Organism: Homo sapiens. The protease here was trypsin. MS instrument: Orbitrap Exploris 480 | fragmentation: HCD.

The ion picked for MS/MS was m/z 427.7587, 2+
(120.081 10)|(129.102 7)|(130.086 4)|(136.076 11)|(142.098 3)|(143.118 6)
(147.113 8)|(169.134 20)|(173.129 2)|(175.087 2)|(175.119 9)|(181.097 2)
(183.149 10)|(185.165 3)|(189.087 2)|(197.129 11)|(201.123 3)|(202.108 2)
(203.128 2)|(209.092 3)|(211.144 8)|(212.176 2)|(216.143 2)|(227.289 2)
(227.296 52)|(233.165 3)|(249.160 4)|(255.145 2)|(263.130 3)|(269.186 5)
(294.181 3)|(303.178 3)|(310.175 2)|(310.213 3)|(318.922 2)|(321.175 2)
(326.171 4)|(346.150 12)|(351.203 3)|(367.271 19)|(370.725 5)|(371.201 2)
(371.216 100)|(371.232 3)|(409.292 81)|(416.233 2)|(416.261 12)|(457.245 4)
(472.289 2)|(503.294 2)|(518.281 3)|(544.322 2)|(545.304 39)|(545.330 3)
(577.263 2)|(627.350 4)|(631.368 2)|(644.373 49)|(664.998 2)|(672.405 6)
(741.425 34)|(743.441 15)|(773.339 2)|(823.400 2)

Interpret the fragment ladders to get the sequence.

The precursor is at m/z 427.7587, its charge is 2+, and its neutral mass is 853.503 Da.

Take water plus a proton (19.018) as the start and read the y series from the C-terminus:
y1 175.119: +156.101 = R
y2 303.178: +128.059 = Q
y3 416.261: +113.083 = L/I
y4 545.304: +129.043 = tentatively E
y5 644.373: +99.069 = V
y6 741.425: +97.052 = P
Whole peptide (MH+) minus the last y ion: 113.09 = L/I

b-ion series, N-terminus onward, starting at 1.007 (a proton):
b2 211.144: +210.137 = a gap that could be L/I + P
b3 310.213: +99.069 = V

These steps get as far as LPV<129.043>LQR, leaving the gaps open. Any L could be I.

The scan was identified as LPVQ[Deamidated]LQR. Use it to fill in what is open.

129.043 Da is Q[Deamidated], whose residues add up to 129.043.
Peptide mass: 853.502 Da (calculated).

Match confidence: 0.98
Annotation: y6++ (371.22); y5 (644.37); y4 (545.30); y6 (741.43); internal-PV-CO (169.13); y3 (416.26); internal-PV (197.13); a2 (183.15); y1 (175.12); b2 (211.14); y5-NH3 (627.35); internal-PVQ[Deamidated] (326.17); b3 (310.21); y2 (303.18)